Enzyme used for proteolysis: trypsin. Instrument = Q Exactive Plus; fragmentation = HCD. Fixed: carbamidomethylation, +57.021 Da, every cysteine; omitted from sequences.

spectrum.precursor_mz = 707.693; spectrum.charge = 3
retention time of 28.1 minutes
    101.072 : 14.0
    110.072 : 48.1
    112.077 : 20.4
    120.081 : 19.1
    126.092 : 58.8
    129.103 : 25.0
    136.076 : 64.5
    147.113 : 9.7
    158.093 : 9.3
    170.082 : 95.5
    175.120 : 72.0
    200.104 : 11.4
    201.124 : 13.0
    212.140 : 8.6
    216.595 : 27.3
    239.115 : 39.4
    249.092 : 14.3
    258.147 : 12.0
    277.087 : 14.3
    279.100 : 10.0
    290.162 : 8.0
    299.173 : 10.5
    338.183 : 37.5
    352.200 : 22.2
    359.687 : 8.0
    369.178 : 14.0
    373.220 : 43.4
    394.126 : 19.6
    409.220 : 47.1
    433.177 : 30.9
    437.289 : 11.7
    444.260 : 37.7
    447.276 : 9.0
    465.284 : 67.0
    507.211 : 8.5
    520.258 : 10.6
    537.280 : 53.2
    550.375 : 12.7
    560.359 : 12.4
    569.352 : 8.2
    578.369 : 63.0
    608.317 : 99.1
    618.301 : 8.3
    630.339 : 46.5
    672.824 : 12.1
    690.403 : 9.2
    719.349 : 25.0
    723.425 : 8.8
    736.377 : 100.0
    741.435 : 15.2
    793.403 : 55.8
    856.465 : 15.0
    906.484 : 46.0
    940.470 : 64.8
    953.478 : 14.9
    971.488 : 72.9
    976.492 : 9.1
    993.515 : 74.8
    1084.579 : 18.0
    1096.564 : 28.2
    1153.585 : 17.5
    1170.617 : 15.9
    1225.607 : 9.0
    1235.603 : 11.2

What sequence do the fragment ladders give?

Since the precursor at m/z 707.693 has charge 3+, its neutral mass is 2120.057 Da.

Reading the y ions from the C-terminus, with water plus a proton (19.018) as the start:
y1 175.120: +156.102 = R
y2 338.183: +163.063 = Y
y3 409.220: +71.037 = A
y4 537.280: +128.060 = Q
y5 608.317: +71.037 = A
y6 736.377: +128.060 = Q
Taking the last y ion from MH+ leaves 1384.69 = a stretch that the mass alone does not identify

b ions, from the N-terminus, starting at a proton (1.007):
b2 239.115: +238.108 = a gap (could be H + T, in either order)
b3 352.200: +113.085 = L/I
b4 465.284: +113.084 = L/I
b5 578.369: +113.085 = L/I
b6 741.435: +163.066 = Y
b7 856.465: +115.030 = D
b8 971.488: +115.023 = D
b9 1084.579: +113.091 = L/I

b 1084.579 plus y 736.377 differs from the neutral mass plus two protons by 301.12 = a gap (could be D + W, in either order)

Combined: {238.108}LLLYDDL{301.12}QAQAYR. These steps give only the mass of each gap. Each L may be isoleucine.

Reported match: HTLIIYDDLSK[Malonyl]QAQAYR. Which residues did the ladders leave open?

238.108 = HT (calculated 238.107)
301.12 = SK[Malonyl] (calculated 301.127)
Peptide mass: 2120.054 Da (calculated).

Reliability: very high
Identified fragments:
101.07 → imm. Q
110.07 → imm. H
136.08 → imm. Y
158.09 → y1-NH3
175.12 → y1
200.10 → QA internal
201.12 → LS internal
239.12 → b2
279.10 → YD internal
338.18 → y2
352.20 → b3
394.13 → YDD internal
409.22 → y3
437.29 → a4
447.28 → b4-H2O
465.28 → b4
507.21 → IYDD internal
520.26 → y4-NH3
537.28 → y4
550.38 → a5
560.36 → b5-H2O
578.37 → b5
608.32 → y5
719.35 → y6-NH3
723.43 → b6-H2O
736.38 → y6
741.44 → b6
856.47 → b7
953.48 → b8-H2O
971.49 → b8
1084.58 → b9
1153.59 → b10-H2O